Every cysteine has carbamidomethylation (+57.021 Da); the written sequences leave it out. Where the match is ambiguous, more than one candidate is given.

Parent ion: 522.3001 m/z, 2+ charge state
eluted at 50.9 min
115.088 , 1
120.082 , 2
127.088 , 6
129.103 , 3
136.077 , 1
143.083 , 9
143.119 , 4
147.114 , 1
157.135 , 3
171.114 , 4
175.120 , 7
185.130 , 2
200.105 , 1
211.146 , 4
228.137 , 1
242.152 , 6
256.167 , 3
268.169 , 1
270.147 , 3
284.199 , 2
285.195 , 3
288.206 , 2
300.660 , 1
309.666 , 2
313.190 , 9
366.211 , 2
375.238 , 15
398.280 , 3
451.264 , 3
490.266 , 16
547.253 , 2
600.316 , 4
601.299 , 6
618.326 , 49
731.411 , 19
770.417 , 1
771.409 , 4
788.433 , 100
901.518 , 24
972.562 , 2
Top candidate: AALGIQDSLR [confident]
Calculated monoisotopic mass: 1042.5771 Da
Share of listed intensity explained: 91%
Bonds covered: 9 of 9
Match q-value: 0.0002
Observed mass: 1042.586 Da
Annotated peaks: 115.088 [a2], 143.083 [b2], 143.119 [int LG-CO], 157.135 [int AL-CO], 171.114 [int LG], 175.120 [y1], 185.130 [int AL], 242.152 [int IQ], 256.167 [b3], 284.199 [int LGI], 285.195 [a4], 288.206 [y2], 300.660 [y5-H2O++], 309.666 [y5++], 313.190 [b4], 366.211 [y6++], 375.238 [y3], 451.264 [y8++], 490.266 [y4], 600.316 [y5-H2O], 601.299 [y5-NH3], 618.326 [y5], 731.411 [y6], 770.417 [y7-H2O], 771.409 [y7-NH3], 788.433 [y7], 901.518 [y8], 972.562 [y9]

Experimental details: Digestion: trypsin. MS/MS on Orbitrap Fusion Lumos, fragmentation by HCD.